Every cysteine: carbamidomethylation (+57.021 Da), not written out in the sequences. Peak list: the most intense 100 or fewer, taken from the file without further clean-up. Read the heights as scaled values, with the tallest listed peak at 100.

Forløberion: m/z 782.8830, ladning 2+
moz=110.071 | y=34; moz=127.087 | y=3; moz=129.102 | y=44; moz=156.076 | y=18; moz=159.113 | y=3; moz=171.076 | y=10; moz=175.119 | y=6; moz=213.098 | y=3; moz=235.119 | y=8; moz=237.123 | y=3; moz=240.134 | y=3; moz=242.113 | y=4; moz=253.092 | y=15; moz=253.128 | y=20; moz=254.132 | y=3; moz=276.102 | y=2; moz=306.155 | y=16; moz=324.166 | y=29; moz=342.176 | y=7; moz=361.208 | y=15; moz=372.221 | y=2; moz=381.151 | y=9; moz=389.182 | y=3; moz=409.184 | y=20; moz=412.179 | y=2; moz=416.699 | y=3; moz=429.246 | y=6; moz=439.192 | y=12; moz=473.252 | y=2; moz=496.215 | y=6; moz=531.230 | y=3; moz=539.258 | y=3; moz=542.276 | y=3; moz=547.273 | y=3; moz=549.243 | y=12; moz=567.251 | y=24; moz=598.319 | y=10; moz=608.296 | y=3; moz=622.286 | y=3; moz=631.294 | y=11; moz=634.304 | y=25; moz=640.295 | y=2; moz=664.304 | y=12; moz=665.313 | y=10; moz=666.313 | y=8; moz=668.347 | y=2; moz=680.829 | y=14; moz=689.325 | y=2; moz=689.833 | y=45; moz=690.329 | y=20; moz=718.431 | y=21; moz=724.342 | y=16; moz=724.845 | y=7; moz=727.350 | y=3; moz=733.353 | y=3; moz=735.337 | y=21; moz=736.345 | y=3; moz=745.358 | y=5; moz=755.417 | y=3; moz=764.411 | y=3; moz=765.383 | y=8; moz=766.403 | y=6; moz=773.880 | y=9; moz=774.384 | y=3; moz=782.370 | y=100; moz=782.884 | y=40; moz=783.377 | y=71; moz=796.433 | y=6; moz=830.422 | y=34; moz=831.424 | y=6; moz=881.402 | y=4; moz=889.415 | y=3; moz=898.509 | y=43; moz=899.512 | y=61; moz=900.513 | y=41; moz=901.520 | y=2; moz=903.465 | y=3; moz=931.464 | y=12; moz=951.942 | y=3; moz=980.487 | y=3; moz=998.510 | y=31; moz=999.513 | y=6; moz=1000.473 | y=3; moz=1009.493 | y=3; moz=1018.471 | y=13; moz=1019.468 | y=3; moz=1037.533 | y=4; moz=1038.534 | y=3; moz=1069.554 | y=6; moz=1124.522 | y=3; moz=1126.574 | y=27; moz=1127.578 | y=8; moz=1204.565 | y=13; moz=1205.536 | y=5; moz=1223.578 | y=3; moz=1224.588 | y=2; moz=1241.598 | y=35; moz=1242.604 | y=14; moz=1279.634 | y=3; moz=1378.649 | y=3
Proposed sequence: SVHN(deam)GAPAPVSGEKDV, 99%
Chemical formula: C66H105N19O25; Precursor error: -0.9 ppm; Bond coverage: 12 of 15; Protein match: Collagen alpha-3(VI) chain (COL6A3, P12111); Order taken from the database: S1-V2, G12-E13, K14-D15
What each peak is: 361.208 (y3); 547.273 (y5); 634.304 (y6); 830.422 (y8); 998.510 (y10); 1069.554 (y11); 1126.574 (y12); 1241.598 (y13); 1378.649 (y14); 689.833 (y14²⁺); 324.166 (b3); 439.192 (b4); 496.215 (b5); 567.251 (b6); 664.304 (b7); 735.337 (b8); 416.699 (b9²⁺); 931.464 (b10); 1204.565 (b13); 724.342 (b15²⁺); 1223.578 (y13-H2O); 680.829 (y14-H2O²⁺); 306.155 (b3-H2O); 549.243 (b6-H2O); 1000.473 (b11-H2O); 159.113 (a2); 539.258 (a6); 903.465 (a10); 773.880 (prec-H2O²⁺); 782.884 (prec²⁺); 240.134 (int APA); 253.092 (int HN(deam)); 381.151 (int HN(deam)GA); 409.184 (int VHN(deam)G); 598.319 (int PVSGEK); 110.071 (immonium H); 665.313 (b7 M+1); 666.313 (b7 M+2); 690.329 (y14²⁺ M+1); 724.845 (b15²⁺ M+1); 736.345 (b8 M+1); 774.384 (prec-H2O²⁺ M+1); 831.424 (y8 M+1); 999.513 (y10 M+1); 1127.578 (y12 M+1); 1224.588 (y13-H2O M+1); 1242.604 (y13 M+1)

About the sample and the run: Species: Homo sapiens. Conditions of this sample: material: lung tissue; clinical group: lung adenocarcinoma tumor; method: nanoLC-MS/MS, Q Exactive Plus, data-dependent, label-free. Fragmentation was carried out by HCD.